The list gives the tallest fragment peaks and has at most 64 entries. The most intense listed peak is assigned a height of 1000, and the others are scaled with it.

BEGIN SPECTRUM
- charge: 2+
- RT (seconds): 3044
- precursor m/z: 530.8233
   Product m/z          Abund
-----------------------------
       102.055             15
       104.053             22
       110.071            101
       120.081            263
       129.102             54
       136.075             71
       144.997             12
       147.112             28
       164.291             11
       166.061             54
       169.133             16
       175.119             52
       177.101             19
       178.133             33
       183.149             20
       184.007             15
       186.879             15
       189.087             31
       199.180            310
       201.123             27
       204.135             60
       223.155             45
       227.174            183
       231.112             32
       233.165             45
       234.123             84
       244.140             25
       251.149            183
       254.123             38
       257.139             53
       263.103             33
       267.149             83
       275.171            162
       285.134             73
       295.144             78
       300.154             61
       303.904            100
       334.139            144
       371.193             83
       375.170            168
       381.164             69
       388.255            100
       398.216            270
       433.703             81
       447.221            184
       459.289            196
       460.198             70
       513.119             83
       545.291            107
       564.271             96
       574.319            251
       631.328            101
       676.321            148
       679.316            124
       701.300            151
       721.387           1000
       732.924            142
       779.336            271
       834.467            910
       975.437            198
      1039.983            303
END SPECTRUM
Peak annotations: y1 = 147.112, y2 = 204.135, y3 = 275.171, y4 = 388.255, y5 = 459.289, y6 = 574.319, y7 = 721.387, y8 = 834.467, b2 = 227.174, y1-H2O = 129.102, a2 = 199.180, int(FD) = 263.103, int(DAL) = 300.154, int(FDA) = 334.139, int(DALA) = 371.193, int(IFDA) = 447.221, immonium F = 120.081
Best match: LLIFDALAGK, probability 99%
Modified residues: none | Formula: C51H85N11O13 | Precursor mass error: -0.7 ppm | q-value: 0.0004 | Protein: Adenylyltransferase and sulfurtransferase MOCS3 (MOCS3, A0A7S0YKG2) | Location: 343-352 | Observed mass: 1059.632 Da

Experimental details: The sample was prepared from Polytomella sp. SAG 198.80. The sample: strain: SAG 198.80; material: cells; medium: HAP medium with acetate (1 gC/L); time: exponential growth phase. The peptides result from digestion with trypsin. The instrument used was Q Exactive HF.